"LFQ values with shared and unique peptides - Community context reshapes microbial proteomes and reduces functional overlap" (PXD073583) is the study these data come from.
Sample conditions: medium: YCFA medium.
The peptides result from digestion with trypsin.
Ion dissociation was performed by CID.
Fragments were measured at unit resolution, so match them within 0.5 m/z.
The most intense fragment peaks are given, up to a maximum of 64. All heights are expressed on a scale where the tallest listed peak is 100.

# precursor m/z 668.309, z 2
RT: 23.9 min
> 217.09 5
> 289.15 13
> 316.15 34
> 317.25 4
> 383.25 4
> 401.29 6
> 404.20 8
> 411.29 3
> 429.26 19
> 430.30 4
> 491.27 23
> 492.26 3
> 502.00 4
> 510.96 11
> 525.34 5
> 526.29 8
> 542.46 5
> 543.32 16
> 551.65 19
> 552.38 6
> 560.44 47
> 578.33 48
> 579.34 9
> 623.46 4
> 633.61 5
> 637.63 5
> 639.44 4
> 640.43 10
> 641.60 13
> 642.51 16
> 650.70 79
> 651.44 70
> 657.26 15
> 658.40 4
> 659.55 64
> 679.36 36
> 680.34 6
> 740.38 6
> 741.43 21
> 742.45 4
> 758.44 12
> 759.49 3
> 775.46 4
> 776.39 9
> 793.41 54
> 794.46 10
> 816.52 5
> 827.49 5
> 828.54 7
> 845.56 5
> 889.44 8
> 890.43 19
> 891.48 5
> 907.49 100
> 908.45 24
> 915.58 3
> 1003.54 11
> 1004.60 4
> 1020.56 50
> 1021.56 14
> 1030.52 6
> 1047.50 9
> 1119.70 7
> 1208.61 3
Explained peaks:
289.15: y2 +NR
404.20: y3 +D
491.27: y4 +S
578.33: y5 +S
679.36: y6 +T
793.41: y7 +N
907.49: y8 +N
1020.56: y9 +L
510.96: y9²⁺
1119.70: y10 +V
560.44: y10²⁺
217.09: b2 +TD
316.15: b3 +V
429.26: b4 +L
543.32: b5 +N
657.26: b6 +N
758.44: b7 +T
845.56: b8 +S
1047.50: b10 +SD
775.46: y7-H2O
776.39: y7-NH3
889.44: y8-H2O
890.43: y8-NH3
1003.54: y9-NH3
411.29: b4-H2O
525.34: b5-H2O
526.29: b5-NH3
639.44: b6-H2O
640.43: b6-NH3
740.38: b7-H2O
741.43: b7-NH3
827.49: b8-H2O
828.54: b8-NH3
915.58: b9-NH3
1030.52: b10-NH3
401.29: a4
659.55: precursor-H2O²⁺
430.30: b4 isotope
492.26: y4 isotope
579.34: y5 isotope
658.40: b6 isotope
680.34: y6 isotope
742.45: b7-NH3 isotope
759.49: b7 isotope
794.46: y7 isotope
891.48: y8-NH3 isotope
908.45: y8 isotope
1004.60: y9-NH3 isotope
1021.56: y9 isotope
Proposed sequence: TDVLNNTSSDNR [confident]
Bond coverage: 9 of 11 | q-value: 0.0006 | From protein: ABC-type glycerol-3-phosphate transport system, substrate-binding protein (SAMN02745229_00289, A0A1M5QET9) | Location: 287-298 | Protein's organism: Butyrivibrio fibrisolvens | Precursor neutral mass: 1334.603 Da | Stretches of unproven order: T1-D2, N11-R12